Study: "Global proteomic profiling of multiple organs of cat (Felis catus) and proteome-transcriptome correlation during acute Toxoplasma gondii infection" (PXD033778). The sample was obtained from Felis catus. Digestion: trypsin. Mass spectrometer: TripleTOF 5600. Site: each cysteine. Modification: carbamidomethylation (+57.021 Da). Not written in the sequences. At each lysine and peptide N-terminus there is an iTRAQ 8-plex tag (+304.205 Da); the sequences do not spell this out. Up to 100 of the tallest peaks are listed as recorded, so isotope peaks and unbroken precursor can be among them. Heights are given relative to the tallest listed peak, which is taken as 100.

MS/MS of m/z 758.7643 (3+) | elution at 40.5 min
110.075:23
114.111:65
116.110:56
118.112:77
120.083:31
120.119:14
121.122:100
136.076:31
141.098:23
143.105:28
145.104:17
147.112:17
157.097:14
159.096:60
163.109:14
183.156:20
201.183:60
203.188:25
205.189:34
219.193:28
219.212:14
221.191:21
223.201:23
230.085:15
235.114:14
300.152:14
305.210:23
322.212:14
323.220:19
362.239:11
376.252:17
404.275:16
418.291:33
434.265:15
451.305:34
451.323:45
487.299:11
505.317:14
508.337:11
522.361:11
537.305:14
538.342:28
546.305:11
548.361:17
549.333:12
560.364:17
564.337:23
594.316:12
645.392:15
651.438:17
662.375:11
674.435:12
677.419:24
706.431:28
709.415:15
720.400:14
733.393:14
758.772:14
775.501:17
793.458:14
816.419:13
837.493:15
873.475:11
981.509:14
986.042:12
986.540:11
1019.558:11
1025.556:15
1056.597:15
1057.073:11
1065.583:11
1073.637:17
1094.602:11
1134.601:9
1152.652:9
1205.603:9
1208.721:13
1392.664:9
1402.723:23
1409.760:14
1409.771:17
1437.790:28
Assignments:
451.323  y(1)
538.342  y(2)
651.438  y(3)
376.252  b(1)
594.316  b(3)
1073.637  b(7)
662.375  b(9)²⁺
1437.790  b(10)
733.393  b(4)-NH3
1056.597  b(7)-NH3
758.772  parent³⁺
136.076  immonium Y
114.111  reporter ion
116.110  reporter ion
118.112  reporter ion
120.119  reporter ion
121.122  reporter ion
Match: AMSRPILYSNWLSK, probability 99%
Elemental formula: C90[13C]14H168N26[15N]2O26S
Mass error: -4.6 ppm
Explained intensity: 32%
Bond coverage: 8 of 13
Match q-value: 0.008
Protein's organism: Felis catus
Residues whose order the peaks leave open: M2-S3, R4-L7, Y8-S9